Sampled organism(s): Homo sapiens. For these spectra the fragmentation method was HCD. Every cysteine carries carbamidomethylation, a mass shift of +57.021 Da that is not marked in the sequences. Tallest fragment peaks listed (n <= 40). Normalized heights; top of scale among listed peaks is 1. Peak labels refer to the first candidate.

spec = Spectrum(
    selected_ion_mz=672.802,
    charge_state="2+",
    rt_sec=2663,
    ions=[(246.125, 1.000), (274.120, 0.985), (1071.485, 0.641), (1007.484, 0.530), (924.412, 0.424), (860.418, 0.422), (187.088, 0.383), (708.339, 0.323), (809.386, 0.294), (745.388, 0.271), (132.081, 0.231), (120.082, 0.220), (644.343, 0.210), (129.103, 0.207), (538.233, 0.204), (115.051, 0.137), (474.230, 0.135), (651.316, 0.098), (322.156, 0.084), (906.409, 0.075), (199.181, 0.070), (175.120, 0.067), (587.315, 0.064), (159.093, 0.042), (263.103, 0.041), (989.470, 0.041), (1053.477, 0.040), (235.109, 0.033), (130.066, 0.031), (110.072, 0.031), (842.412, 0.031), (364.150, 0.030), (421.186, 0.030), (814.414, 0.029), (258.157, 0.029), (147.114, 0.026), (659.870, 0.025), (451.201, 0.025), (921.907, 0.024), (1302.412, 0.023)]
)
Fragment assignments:
a2 246.125
b2 274.120
y9 1071.485
y9-64 1007.484
y8 924.412
y8-64 860.418
y6 708.339
y7 809.386
y7-64 745.388
immonium F 120.082
y6-64 644.343
y4 538.233
y4-64 474.230
y5 651.316
y2 322.156
y8-18 906.409
y1 175.120
y5-64 587.315
immonium W 159.093
internal FD 263.103
y9-18 1053.477
internal FD-28 235.109
internal FDT 364.150
b3 421.186
y2-64 258.157
y3 451.201
Sequence: SWFDTGLSEM[Oxidation]R 99%
Calculated mass: 1343.5816 Da
Intensity explained: 83%
Backbone bonds with an ion: 9 of 10
Order not fixed by the main ion series: S1-W2